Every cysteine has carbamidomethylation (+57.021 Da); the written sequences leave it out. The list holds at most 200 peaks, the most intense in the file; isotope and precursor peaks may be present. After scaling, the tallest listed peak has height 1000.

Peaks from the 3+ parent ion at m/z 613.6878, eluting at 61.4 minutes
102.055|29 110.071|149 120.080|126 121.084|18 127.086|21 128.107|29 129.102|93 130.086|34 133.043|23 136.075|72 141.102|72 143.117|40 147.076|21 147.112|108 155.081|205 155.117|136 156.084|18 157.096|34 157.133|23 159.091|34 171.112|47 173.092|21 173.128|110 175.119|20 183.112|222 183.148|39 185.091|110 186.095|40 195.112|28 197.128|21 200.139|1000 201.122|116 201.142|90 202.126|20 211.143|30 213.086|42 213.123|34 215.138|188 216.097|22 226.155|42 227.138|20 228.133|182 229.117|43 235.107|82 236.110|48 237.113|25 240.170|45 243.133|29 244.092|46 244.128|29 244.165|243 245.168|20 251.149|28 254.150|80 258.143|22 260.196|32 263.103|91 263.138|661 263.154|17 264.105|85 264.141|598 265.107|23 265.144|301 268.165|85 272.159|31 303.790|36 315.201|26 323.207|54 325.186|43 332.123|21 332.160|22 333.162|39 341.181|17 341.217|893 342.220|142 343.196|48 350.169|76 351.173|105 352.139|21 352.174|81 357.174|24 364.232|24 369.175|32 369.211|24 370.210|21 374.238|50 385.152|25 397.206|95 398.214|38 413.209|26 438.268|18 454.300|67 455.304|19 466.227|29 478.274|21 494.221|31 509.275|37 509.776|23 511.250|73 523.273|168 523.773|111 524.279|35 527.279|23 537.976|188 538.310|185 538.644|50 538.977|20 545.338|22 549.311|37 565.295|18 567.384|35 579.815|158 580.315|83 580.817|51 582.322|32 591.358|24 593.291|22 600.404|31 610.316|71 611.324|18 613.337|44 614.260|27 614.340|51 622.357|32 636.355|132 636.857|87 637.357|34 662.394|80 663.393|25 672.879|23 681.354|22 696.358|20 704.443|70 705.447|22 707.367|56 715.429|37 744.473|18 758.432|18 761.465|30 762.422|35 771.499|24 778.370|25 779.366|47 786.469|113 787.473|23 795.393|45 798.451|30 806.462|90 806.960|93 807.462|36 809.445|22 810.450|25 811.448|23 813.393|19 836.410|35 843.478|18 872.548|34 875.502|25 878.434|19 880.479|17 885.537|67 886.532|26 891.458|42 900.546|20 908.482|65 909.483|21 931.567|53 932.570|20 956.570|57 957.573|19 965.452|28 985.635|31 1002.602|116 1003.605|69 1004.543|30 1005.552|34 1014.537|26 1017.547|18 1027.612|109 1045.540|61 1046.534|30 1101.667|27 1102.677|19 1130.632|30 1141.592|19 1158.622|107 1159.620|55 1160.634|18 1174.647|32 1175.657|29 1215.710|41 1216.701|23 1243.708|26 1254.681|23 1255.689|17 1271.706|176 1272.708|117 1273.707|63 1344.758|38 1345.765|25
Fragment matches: y1 +K = 147.112; y2 +P = 244.165; y3 +P = 341.217; y3++ = 171.112; y4 +L = 454.300; y5 +L = 567.384; y6 +H = 704.443; y8 +NL = 931.567; y9 +A = 1002.602; y10 +V = 1101.667; y11 +N = 1215.710; y12 +E = 1344.758; y12++ = 672.879; y15++ +PGI = 806.462; y15+++ = 537.976; b2 +NI = 228.133; b3 +P = 325.186; b9 = 908.482; b15++ = 798.451; y1-H2O = 129.102; y1-NH3 = 130.086; y2-H2O = 226.155; y2-NH3 = 227.138; y3-H2O = 323.207; b9-NH3 = 891.458; a2 = 200.139; internal IPG = 268.165; internal IEN = 357.174; internal LHL = 364.232; internal PGIE = 397.206; internal NLHL = 478.274; internal PGIEN = 511.250; internal PGIENV = 610.316; Imm-E = 102.055; Imm-H = 110.071; a2 M+1 = 201.142; y2 M+1 = 245.168; y3 M+1 = 342.220; y4 M+1 = 455.304; y15+++ M+1 = 538.310; y15+++ M+2 = 538.644; y15+++ M+3 = 538.977; internal PGIENV M+1 = 611.324; y6 M+1 = 705.447; y15++ M+1 = 806.960; y15++ M+2 = 807.462; b9 M+1 = 909.483; y8 M+1 = 932.570; y9 M+1 = 1003.605; y10 M+1 = 1102.677; y12 M+1 = 1345.765
Proposed peptide: NIPGIENVANLHLLPPK, probability 0.99
Modifications: none
Chemical formula: C84H139N23O23
Monoisotopic mass: 1838.0414 Da
Precursor error: +0.1 ppm
Backbone bonds with an ion: 13 of 16
Source protein: Uncharacterized protein LOC116302625 (LOC116302625, A0A6P8IM05)
Residues: 213-229
Order taken from the database: N1-I2, G4-I5, N10-L11

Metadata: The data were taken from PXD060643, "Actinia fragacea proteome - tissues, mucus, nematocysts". The sample was sourced from Actinia fragacea. Experimental condition: extract: SDT buffer protein extract, trypsin digest. Enzyme: trypsin. Instrument and fragmentation method: Q Exactive HF, HCD.